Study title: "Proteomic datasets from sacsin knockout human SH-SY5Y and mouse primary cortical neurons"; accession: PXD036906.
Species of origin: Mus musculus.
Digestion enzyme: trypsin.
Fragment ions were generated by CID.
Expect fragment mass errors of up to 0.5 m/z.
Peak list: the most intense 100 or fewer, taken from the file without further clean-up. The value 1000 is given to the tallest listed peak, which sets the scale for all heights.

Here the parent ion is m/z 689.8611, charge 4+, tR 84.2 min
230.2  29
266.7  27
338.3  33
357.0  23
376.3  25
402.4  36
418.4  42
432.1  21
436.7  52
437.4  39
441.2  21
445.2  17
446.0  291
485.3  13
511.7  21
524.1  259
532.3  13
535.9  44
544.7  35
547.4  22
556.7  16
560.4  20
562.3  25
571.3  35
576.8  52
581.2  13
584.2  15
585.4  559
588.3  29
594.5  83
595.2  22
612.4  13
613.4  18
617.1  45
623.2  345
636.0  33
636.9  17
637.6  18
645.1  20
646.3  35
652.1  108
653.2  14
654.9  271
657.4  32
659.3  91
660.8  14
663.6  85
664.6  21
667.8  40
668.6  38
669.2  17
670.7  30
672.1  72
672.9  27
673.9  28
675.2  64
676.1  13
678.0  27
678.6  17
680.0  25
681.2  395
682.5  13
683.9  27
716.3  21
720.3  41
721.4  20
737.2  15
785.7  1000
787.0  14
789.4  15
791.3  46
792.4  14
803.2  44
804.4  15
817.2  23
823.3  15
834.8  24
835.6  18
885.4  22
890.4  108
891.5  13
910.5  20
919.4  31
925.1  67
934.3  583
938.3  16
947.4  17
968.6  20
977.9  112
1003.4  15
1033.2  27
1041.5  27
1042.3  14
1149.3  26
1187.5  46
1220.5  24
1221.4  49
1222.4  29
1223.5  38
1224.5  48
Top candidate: (tmt)-TSPC(cam)QSPTVPEYSAPSLPIRPSR [very strong]
Mods: a TMT 6/10/11-plex tag on the N-terminus and carbamidomethylation on C4 | Formula: C117[13C]4H195N32[15N]O38S | Error: -0.5 ppm | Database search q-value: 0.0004 | Protein: Synaptojanin-1 (Synj1, Q8CHC4) | Precursor neutral mass: 2755.415 Da
Annotated peaks:
446.0: b6++
524.1: y14+++
594.5: b9++
623.2: y17+++
652.1: y18+++
663.6: y12-H2O++ or y12-NH3++
675.2: b4
676.1: b4 13C
785.7: y14++
803.2: b5
885.4: y16++
890.4: b6
891.5: b6 13C
934.3: y17++
977.9: y18++
1041.5: y19++
1187.5: b9